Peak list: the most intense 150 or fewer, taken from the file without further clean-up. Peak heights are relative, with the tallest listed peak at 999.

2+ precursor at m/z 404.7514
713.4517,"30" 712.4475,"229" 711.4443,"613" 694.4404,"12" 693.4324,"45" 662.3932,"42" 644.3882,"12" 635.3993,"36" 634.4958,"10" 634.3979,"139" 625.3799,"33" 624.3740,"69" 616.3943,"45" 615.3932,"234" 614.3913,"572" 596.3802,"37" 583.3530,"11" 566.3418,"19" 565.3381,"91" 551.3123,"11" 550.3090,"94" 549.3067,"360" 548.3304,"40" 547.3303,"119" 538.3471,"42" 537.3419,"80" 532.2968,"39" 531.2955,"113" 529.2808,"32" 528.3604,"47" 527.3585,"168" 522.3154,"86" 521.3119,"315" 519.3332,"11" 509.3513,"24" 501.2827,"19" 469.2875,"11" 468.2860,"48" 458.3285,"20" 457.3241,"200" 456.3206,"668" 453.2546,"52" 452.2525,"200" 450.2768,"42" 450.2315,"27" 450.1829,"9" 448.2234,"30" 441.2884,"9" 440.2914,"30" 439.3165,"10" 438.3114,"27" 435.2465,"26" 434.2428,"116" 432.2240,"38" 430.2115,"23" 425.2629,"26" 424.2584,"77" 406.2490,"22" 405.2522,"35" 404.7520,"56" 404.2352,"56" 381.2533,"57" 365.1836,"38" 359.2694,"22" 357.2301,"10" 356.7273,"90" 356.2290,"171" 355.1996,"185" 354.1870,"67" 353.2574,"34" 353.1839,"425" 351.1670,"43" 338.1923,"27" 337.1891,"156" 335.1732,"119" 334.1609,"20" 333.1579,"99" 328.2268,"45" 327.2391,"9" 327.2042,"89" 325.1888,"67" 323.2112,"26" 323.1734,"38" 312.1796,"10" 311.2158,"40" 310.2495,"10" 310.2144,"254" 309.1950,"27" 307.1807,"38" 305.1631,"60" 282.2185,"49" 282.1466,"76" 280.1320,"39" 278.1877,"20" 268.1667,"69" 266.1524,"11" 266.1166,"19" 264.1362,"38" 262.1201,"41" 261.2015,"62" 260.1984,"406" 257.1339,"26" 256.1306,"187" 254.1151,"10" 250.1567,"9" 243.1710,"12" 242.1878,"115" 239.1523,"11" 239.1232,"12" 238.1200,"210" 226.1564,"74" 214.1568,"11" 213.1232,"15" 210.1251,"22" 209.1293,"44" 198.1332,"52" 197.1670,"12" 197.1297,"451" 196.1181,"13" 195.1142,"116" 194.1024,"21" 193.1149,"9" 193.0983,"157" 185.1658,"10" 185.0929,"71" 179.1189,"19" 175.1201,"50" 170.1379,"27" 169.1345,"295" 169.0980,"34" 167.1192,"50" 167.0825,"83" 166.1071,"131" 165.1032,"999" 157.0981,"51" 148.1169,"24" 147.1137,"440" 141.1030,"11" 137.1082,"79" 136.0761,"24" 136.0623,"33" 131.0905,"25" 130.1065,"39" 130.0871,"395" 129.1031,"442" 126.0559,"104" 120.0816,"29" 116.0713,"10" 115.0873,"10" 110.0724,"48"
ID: PPSAPVIK
Assignment confidence: 99%
Modified residues: none | Calculated mass: 807.4854 Da | Precursor neutral mass: 807.488 Da | Stretches of unproven order: none
Assigned peaks:
129.10 → y1-H2O
130.09 → y1-NH3
130.11 → y1-H2O 13C
131.09 → y1-NH3 13C
141.10 → internal-AP-CO
147.11 → y1
148.12 → y1 13C
157.10 → internal-PS-CO
167.08 → internal-PS-H2O
167.12 → a2
169.10 → internal-AP
169.13 → internal-PV-CO
170.14 → internal-PV-CO 13C
185.09 → internal-PS
195.11 → b2
196.12 → b2 13C
197.13 → internal-PV
198.13 → internal-PV 13C
238.12 → internal-PSA-H2O
239.12 → internal-PSA-H2O 13C
242.19 → y2-H2O
243.17 → y2-NH3
256.13 → internal-PSA
257.13 → internal-PSA 13C
260.20 → y2
261.20 → y2 13C
264.14 → b3-H2O
268.17 → internal-APV
282.15 → b3
310.21 → internal-PVI
311.22 → internal-PVI 13C
325.19 → a4
335.17 → b4-H2O
353.18 → b4
354.19 → b4 13C
355.20 → internal-SAPV
356.23 → y7 2+
356.73 → y7 2+ 13C
357.23 → y7 2+ 13C2
359.27 → y3
381.25 → internal-APVI
404.75 → precursor 2+
405.25 → precursor 2+ 13C
432.22 → b5-H2O
438.31 → y4-H2O
439.32 → y4-H2O 13C
452.25 → internal-PSAPV
453.25 → internal-PSAPV 13C
456.32 → y4
457.32 → y4 13C
458.33 → y4 13C2
521.31 → a6
522.32 → a6 13C
527.36 → y5
528.36 → y5 13C
531.30 → b6-H2O
532.30 → b6-H2O 13C
549.31 → b6
550.31 → b6 13C
551.31 → b6 13C2
565.34 → internal-PSAPVI
566.34 → internal-PSAPVI 13C
596.38 → y6-H2O
614.39 → y6
615.39 → y6 13C
616.39 → y6 13C2
634.40 → a7
635.40 → a7 13C
662.39 → b7
693.43 → y7-H2O
694.44 → y7-H2O 13C
711.44 → y7
712.45 → y7 13C
713.45 → y7 13C2

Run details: Source organism: Homo sapiens. Ion dissociation was performed by HCD.